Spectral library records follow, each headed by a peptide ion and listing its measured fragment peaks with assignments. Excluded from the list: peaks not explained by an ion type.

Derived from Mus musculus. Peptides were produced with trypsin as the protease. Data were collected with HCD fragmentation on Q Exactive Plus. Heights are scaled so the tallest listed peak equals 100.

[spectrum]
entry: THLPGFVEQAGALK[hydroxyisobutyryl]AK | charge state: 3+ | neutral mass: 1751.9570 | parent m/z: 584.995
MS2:
101.071, 27 "Q immonium"
102.055, 37 "E immonium"
110.071, 7 "H immonium"
120.081, 35 "F immonium"
129.066, 23 "internal-AG"
129.102, 14 "y1-H2O"
130.086, 7 "y1-NH3"
147.113, 17 "y1"
155.081, 11 "internal-PG"
200.102, 10 "internal-QA"
218.151, 29 "y2"
229.118, 9 "internal-VE"
239.115, 57 "b2"
240.097, 31 "internal-EQ-H2O"
242.149, 9 "internal-GAL"
258.108, 9 "internal-EQ"
302.151, 16 "internal-PGF"
328.224, 17 "internal-LK[hydroxyisobutyryl]"
352.199, 100 "b3"
399.263, 14 "internal-ALK[hydroxyisobutyryl]"
401.221, 7 "internal-PGFV"
432.283, 45 "y3"
456.283, 8 "internal-GALK[hydroxyisobutyryl]"
506.273, 19 "b5"
530.265, 9 "internal-PGFVE"
545.366, 24 "y4"
616.404, 13 "y5"
625.345, 18 "a6"
653.342, 100 "b6"
673.428, 100 "y6"
734.405, 7 "b7-H2O"
744.464, 63 "y7"
752.411, 50 "b7"
855.499, 25 "y8-NH3"
872.515, 9 "y8"
881.456, 22 "b8"
1001.572, 9 "y9"
1009.513, 7 "b9"
Certainty: good

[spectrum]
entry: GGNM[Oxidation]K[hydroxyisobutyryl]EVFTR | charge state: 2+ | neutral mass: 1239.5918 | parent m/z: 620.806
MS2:
115.050, 7 "b2"
120.081, 4 "F immonium"
158.093, 5 "y1-NH3"
172.072, 4 "internal-GN"
175.119, 35 "y1"
229.094, 34 "b3"
249.124, 3 "internal-FT"
259.140, 10 "y2-NH3"
262.085, 8 "internal-NM[Oxidation]"
276.167, 33 "y2"
312.131, 11 "b4-CH4SO"
319.109, 4 "internal-GNM[Oxidation]"
344.180, 7 "internal-K[hydroxyisobutyryl]E"
376.128, 15 "b4"
406.210, 7 "y3-NH3"
423.237, 74 "y3"
443.249, 4 "internal-K[hydroxyisobutyryl]EV"
474.762, 5 "y7-CH4SO²⁺"
497.756, 4 "y7-H2O²⁺"
506.763, 5 "y7²⁺"
522.305, 71 "y4"
588.805, 9 "prec-CH4SO²⁺"
633.337, 16 "y5-H2O"
651.349, 100 "y5"
655.307, 4 "b6-CH4SO"
847.471, 10 "y6-H2O"
865.480, 71 "y6"
948.516, 13 "y7-CH4SO"
1012.512, 10 "y7"
Certainty: good